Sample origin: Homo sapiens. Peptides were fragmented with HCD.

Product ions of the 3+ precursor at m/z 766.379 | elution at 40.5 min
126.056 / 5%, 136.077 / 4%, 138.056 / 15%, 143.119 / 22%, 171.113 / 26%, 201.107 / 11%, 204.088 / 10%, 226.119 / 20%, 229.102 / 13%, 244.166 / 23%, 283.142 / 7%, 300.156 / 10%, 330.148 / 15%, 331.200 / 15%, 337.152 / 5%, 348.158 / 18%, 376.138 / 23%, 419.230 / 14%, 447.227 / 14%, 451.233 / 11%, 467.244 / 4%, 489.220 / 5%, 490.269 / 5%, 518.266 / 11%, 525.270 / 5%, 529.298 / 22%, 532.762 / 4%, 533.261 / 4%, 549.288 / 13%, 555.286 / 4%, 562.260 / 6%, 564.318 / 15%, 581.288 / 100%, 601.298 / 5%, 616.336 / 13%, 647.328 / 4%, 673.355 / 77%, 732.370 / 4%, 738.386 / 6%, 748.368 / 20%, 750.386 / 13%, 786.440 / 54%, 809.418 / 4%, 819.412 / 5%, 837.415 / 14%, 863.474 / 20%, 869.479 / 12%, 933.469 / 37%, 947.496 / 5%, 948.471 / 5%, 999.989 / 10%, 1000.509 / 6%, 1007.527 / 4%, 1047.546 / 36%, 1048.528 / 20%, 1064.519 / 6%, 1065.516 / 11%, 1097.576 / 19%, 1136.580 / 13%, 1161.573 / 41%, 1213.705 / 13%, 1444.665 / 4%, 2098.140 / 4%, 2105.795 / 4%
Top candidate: AVEPQGPALGSEPMM[+15.9949]LGSPTSPK, 0.98
Modifications: oxidation on M15
Elemental formula: C98H161N25O34S2
Intensity explained: 69%
Source protein: Nucleoporin NUP35 (NUP35, Q8NFH5)
Observed mass: 2296.115 Da
Peak annotations: 143.12 [a2]; 171.11 [b2]; 201.11 [int. PM-CO]; 226.12 [int. PQ]; 229.10 [int. PM]; 244.17 [y2]; 283.14 [int. PQG]; 300.16 [b3]; 331.20 [y3]; 376.14 [int. PMM[+15.9949]]; 451.23 [int. PQGPA]; 467.24 [y9++]; 489.22 [int. PMM[+15.9949]L]; 525.27 [b5]; 529.30 [y5]; 532.76 [y10++]; 533.26 [y10++ 13C]; 549.29 [y11-CH4SO++]; 564.32 [int. PQGPAL]; 581.29 [y11++]; 616.34 [y6]; 673.36 [y7]; 732.37 [b8-H2O]; 750.39 [b8]; 786.44 [y8]; 863.47 [b9]; 869.48 [y9-CH4SO]; 933.47 [y9]; 1007.53 [b11]; 1064.52 [y10]; 1097.58 [y11-CH4SO]; 1136.58 [b12]; 1161.57 [y11]